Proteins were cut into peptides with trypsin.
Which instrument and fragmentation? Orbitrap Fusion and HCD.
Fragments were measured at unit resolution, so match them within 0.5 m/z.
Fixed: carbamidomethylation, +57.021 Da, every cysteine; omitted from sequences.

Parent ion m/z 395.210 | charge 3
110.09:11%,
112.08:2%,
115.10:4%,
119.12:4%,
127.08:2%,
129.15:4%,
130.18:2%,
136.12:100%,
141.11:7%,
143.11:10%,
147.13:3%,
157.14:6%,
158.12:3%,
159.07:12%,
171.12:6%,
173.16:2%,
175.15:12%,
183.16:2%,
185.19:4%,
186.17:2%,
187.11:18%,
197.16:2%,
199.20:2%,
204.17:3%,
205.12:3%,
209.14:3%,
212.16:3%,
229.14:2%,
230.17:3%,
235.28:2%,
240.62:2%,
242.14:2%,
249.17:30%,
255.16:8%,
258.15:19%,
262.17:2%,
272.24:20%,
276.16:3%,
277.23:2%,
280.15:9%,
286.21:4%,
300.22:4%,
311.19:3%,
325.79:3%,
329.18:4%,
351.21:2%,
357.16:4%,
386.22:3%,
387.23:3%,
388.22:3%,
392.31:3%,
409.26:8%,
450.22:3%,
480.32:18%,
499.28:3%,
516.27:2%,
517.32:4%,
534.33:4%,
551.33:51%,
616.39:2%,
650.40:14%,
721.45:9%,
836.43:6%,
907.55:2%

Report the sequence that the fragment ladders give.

Precursor (3+) at m/z 395.210: neutral mass 1182.608 Da.

y ladder (C-terminus first), start = water + proton (19.018):
y1 175.15: +156.13 = R
y2 272.24: +97.09 = P
y3 409.26: +137.02 = H
y4 480.32: +71.06 = A
y5 551.33: +71.01 = A
y6 650.40: +99.07 = V
y7 721.45: +71.05 = A
y8 836.43: +114.98 = D
y9 907.55: +71.12 = A
Remaining mass between the last y ion and MH+: 276.07 = a gap, perhaps E + F, or E + M(+15.99), or L/I + Y

That gives {276.07}ADAVAAHPR; these steps do not settle the rest.

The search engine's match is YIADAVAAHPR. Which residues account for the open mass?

- YI: calculated 276.147, observed 276.07
Calculated mass 1182.615 Da; observed 1182.608 Da.

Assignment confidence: 0.99
Ions assigned: immonium H = 110.09 | immonium Y = 136.12 | y1-H2O = 157.14 | y1 = 175.15 | y3(2+) = 205.12 | a2 = 249.17 | y2-NH3 = 255.16 | y2 = 272.24 | y5(2+) = 276.16 | y6(2+) = 325.79 | y3 = 409.26 | y4 = 480.32 | b5-H2O = 516.27 | b5 = 534.33 | y5 = 551.33 | y6 = 650.40 | y7 = 721.45 | y8 = 836.43 | y9 = 907.55